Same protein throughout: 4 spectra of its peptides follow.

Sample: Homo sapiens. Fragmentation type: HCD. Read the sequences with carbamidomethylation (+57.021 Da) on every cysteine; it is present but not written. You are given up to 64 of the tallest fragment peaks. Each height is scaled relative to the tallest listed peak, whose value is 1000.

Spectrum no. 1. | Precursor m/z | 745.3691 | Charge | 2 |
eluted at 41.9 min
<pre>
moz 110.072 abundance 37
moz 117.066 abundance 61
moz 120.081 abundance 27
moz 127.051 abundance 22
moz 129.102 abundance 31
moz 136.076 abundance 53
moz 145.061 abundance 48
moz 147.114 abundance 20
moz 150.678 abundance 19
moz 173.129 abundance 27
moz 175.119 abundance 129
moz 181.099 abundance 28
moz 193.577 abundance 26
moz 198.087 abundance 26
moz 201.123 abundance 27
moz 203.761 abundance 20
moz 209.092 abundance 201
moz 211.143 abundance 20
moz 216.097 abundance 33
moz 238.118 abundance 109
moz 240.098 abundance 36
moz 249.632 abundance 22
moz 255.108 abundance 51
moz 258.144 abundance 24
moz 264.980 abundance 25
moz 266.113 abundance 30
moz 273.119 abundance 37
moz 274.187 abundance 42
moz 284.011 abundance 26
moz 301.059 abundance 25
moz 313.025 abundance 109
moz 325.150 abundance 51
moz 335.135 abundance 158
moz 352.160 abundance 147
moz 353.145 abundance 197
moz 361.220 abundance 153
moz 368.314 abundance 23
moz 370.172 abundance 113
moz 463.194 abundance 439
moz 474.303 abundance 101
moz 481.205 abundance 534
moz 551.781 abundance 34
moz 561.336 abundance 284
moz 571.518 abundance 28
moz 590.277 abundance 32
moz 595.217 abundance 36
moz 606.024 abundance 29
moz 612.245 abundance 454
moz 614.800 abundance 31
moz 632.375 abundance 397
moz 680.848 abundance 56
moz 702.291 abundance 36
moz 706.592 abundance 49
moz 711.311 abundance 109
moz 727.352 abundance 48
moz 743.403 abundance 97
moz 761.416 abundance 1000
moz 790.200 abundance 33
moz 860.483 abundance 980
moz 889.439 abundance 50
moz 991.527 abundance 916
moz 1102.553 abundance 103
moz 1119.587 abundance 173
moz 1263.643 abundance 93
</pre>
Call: EPGSQMVEASLSVR (near certain)
What each peak is: 175.12 -> y1 | 274.19 -> y2 | 361.22 -> y3 | 474.30 -> y4 | 561.34 -> y5 | 632.38 -> y6 | 761.42 -> y7 | 860.48 -> y8 | 991.53 -> y9 | 1119.59 -> y10 | 1263.64 -> y12 | 680.85 -> y13^2+ | 743.40 -> y7-H2O | 1102.55 -> y10-NH3 | 551.78 -> y10-NH3^2+ | 209.09 -> b2-H2O | 266.11 -> b3-H2O | 353.15 -> b4-H2O | 481.21 -> b5-H2O | 612.25 -> b6-H2O | 711.31 -> b7-H2O | 117.07 -> int(GS-CO) | 127.05 -> int(GS-H2O) | 145.06 -> int(GS) | 173.13 -> int(SL-CO) | 198.09 -> int(SQ-H2O) | 201.12 -> int(SL) | 216.10 -> int(SQ) | 255.11 -> int(GSQ-H2O) | 273.12 -> int(GSQ) | 370.17 -> int(PGSQ)

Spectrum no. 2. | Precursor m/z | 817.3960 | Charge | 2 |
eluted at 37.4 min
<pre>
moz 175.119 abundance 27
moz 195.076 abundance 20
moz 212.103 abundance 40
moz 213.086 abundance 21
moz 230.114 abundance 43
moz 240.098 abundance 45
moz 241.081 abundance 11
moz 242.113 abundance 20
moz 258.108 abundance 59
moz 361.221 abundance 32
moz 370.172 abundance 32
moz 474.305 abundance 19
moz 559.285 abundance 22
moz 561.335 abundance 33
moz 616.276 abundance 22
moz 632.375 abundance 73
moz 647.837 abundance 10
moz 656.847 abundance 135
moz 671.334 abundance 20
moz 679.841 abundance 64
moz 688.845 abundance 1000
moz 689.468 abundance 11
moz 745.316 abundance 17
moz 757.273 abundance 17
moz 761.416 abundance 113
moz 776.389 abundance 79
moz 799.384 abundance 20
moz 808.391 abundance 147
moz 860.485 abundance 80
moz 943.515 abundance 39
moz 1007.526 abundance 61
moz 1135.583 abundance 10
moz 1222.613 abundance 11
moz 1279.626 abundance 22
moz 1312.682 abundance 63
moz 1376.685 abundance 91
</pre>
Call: QEPGSQM(+15.99)VEASLSVR (near certain)
What each peak is: 175.12 -> y1 | 361.22 -> y3 | 474.31 -> y4 | 561.34 -> y5 | 632.38 -> y6 | 761.42 -> y7 | 860.49 -> y8 | 1007.53 -> y9 | 1135.58 -> y10 | 1222.61 -> y11 | 1279.63 -> y12 | 1376.69 -> y13 | 688.85 -> y13^2+ | 258.11 -> b2 | 943.52 -> y9-CH4SO | 559.29 -> y10-H2O^2+ | 1312.68 -> y13-CH4SO | 656.85 -> y13-CH4SO^2+ | 679.84 -> y13-H2O^2+ | 240.10 -> b2-H2O | 241.08 -> b2-NH3 | 757.27 -> b7-NH3 | 230.11 -> a2 | 808.39 -> p-H2O^2+ | 242.11 -> int(PGS) | 370.17 -> int(PGSQ) | 616.28 -> int(PGSQM(+15.99)V)

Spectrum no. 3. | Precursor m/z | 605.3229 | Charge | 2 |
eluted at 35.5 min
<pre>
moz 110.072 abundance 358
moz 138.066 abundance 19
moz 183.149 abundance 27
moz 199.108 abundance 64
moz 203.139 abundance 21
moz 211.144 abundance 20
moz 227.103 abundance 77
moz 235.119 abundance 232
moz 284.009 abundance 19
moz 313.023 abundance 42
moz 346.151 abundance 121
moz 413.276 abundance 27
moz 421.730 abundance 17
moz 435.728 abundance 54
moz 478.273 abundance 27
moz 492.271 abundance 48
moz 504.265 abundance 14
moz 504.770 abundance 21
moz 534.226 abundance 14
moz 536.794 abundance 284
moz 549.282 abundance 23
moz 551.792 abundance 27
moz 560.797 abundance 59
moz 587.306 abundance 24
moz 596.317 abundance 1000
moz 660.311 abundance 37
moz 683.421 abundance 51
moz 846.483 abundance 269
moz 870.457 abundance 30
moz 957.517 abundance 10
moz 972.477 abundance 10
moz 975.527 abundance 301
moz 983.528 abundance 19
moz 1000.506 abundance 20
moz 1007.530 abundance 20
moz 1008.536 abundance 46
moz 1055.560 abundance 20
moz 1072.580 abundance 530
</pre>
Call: HPEYNRPLLA (near certain)
What each peak is: 203.14 -> y2 | 413.28 -> y4 | 683.42 -> y6 | 846.48 -> y7 | 975.53 -> y8 | 1072.58 -> y9 | 536.79 -> y9^2+ | 235.12 -> b2 | 560.80 -> b9^2+ | 957.52 -> y8-H2O | 1055.56 -> y9-NH3 | 346.15 -> b3-H2O | 551.79 -> b9-H2O^2+ | 596.32 -> p-H2O^2+ | 183.15 -> int(PL-CO) | 199.11 -> int(PE-CO) | 211.14 -> int(PL) | 227.10 -> int(PE) | 660.31 -> int(PEYNR) | 110.07 -> imm. H

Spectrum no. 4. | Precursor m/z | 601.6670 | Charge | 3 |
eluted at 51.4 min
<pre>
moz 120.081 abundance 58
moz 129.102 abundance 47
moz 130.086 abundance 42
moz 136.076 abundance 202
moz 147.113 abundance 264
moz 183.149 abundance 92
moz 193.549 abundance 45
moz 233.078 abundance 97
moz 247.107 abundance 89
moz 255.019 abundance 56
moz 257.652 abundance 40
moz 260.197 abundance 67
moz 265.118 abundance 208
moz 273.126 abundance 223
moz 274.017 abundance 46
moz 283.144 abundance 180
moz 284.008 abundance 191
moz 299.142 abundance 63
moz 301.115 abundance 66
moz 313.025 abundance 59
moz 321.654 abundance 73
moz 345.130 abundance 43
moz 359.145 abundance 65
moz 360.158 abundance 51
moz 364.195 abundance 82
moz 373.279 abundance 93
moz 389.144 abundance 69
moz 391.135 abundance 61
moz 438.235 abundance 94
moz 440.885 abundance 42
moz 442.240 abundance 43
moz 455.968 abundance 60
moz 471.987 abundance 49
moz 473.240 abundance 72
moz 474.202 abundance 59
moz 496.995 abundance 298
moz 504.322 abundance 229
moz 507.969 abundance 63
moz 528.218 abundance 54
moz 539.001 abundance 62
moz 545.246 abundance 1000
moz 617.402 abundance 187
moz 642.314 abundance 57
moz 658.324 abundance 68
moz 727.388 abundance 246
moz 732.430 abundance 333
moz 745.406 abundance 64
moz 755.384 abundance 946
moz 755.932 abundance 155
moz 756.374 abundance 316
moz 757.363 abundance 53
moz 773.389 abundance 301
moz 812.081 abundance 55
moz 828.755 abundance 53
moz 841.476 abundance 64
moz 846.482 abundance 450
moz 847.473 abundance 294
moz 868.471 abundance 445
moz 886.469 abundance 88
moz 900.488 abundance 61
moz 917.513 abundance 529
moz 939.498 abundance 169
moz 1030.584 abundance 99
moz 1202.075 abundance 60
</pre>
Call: EYNRPLLANDLMLIK (near certain)
What each peak is: 147.11 -> y1 | 260.20 -> y2 | 373.28 -> y3 | 504.32 -> y4 | 617.40 -> y5 | 732.43 -> y6 | 846.48 -> y7 | 917.51 -> y8 | 1030.58 -> y9 | 755.93 -> y13^2+ | 773.39 -> b6 | 886.47 -> b7 | 129.10 -> y1-H2O | 130.09 -> y1-NH3 | 900.49 -> y8-NH3 | 389.14 -> b3-H2O | 545.25 -> b4-H2O | 273.13 -> b4-H2O^2+ | 321.65 -> b5-H2O^2+ | 755.38 -> b6-H2O | 756.37 -> b6-NH3 | 868.47 -> b7-H2O | 939.50 -> b8-H2O | 265.12 -> a2 | 301.12 -> int(AND) | 360.16 -> int(DLM) | 473.24 -> int(DLML) | 474.20 -> int(NDLM) | 136.08 -> imm. Y

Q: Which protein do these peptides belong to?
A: Kallikrein-4 (KLK4, Q9Y5K2).

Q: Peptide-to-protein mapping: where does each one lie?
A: QEPGSQMVEASLSVR (90-104), EPGSQMVEASLSVR (91-104), HPEYNRPLLA (105-114), EYNRPLLANDLMLIK (107-121).

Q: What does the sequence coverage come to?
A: The coverage comes to 32 of 254 residues, or 13%.